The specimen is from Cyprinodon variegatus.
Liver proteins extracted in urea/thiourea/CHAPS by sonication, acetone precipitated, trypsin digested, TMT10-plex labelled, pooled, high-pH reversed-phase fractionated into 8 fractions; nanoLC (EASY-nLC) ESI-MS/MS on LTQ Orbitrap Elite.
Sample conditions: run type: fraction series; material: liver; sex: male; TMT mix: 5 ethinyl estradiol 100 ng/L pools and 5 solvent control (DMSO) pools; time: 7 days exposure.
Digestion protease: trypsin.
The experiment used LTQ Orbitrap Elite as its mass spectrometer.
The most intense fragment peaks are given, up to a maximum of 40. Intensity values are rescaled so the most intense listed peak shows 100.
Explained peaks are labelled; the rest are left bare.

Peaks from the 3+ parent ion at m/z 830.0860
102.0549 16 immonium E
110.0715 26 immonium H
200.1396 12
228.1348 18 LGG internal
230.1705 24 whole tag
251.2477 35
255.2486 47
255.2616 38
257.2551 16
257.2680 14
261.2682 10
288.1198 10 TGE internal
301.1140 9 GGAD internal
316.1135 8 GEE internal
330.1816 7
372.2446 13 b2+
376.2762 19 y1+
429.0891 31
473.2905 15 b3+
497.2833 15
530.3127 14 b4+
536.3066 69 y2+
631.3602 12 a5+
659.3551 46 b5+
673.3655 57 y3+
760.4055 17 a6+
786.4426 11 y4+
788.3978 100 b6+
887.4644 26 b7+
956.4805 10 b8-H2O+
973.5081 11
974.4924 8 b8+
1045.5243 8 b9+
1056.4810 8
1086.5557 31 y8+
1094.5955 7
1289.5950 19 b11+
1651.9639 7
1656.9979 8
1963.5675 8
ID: [+229.1629]-AATGEEVSAEDLGGADLHC[+57.0215]K[+229.1629], 99%
Modifications: a TMT 6/10/11-plex tag on the N-terminus, carbamidomethylation on C19 and a TMT 6/10/11-plex tag on K20
Molecular formula: C98[13C]8H172N26[15N]2O38S
Monoisotopic mass: 2487.2317 Da
Mass error: +1.8 ppm
Bonds covered: 14 of 19
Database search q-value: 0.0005
Organism: Cyprinodon variegatus
Neutral mass: 2487.236 Da